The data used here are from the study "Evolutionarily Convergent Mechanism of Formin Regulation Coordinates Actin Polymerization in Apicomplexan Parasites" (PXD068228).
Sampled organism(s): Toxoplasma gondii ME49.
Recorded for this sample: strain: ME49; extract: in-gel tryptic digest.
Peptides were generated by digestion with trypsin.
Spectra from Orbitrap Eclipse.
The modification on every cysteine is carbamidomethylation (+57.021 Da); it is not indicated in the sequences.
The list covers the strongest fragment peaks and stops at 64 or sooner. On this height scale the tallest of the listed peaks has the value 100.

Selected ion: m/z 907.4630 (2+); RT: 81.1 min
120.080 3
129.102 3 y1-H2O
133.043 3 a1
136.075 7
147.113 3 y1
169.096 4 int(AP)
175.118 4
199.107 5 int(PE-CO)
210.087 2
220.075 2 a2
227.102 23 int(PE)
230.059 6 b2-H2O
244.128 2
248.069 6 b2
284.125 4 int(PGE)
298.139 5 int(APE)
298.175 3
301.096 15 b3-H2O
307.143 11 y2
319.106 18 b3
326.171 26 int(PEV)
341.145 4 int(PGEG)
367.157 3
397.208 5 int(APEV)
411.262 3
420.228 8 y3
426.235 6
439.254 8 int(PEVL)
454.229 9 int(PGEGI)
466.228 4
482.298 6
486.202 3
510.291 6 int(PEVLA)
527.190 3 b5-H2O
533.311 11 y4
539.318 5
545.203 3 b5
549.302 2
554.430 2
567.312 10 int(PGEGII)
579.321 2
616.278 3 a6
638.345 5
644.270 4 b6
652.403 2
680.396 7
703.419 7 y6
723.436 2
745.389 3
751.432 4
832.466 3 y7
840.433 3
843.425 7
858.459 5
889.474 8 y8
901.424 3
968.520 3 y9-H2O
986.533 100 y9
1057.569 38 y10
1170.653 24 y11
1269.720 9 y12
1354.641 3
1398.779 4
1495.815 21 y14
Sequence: CSAPEVLAPGEGIILCK
Estimated confidence: confident
Calculated monoisotopic mass: 1812.9114 Da
Error: +0.0 ppm
Cleavages seen: 13 of 16
Protein match: Micronemal protein 15 (MIC15, Q1PA41)
Protein's organism: Toxoplasma gondii
Precursor neutral mass: 1812.911 Da
Residues the ladder does not order: C1-S2, P4-E5, G12-I13